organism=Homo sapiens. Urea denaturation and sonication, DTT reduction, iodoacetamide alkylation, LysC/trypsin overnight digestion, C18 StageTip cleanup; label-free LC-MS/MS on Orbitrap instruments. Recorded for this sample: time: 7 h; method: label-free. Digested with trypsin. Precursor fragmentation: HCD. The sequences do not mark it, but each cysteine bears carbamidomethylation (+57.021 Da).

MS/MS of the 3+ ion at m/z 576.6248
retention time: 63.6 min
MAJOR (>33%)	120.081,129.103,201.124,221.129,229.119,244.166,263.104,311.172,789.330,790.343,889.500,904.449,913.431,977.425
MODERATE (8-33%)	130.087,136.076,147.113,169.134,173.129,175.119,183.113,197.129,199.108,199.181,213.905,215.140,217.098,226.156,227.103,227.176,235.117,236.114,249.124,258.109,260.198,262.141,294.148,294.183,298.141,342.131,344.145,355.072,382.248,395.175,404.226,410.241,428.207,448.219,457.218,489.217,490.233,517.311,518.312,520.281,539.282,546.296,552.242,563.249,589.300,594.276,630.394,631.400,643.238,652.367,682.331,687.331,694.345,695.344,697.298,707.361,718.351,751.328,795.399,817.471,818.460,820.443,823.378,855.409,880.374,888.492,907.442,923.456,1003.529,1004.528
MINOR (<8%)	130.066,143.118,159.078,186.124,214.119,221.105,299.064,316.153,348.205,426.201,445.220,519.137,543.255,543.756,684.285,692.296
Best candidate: EVIPVNVPEAQEEM[Oxidation]K
Match probability: 99%
Mods: oxidation on M14
Formula: C74H122N18O27S
Theoretical neutral mass: 1726.8448 Da
Precursor mass error: +4.5 ppm
Intensity explained: 20%
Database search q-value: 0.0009
Neutral mass: 1726.853 Da
Residues the ladder does not order: E1-V2, I3-N6, A10-E13
Peaks accounted for: 201.124 (a2); 977.425 (y8); 913.431 (y8-CH4SO); 129.103 (y1-H2O); 229.119 (b2); 489.217 (y8(2+)); 147.113 (y1); 751.328 (y6); 130.087 (y1-NH3); 457.218 (y8-CH4SO(2+)); 687.331 (y6-CH4SO); 652.367 (b6); 294.148 (y2); 880.374 (y7)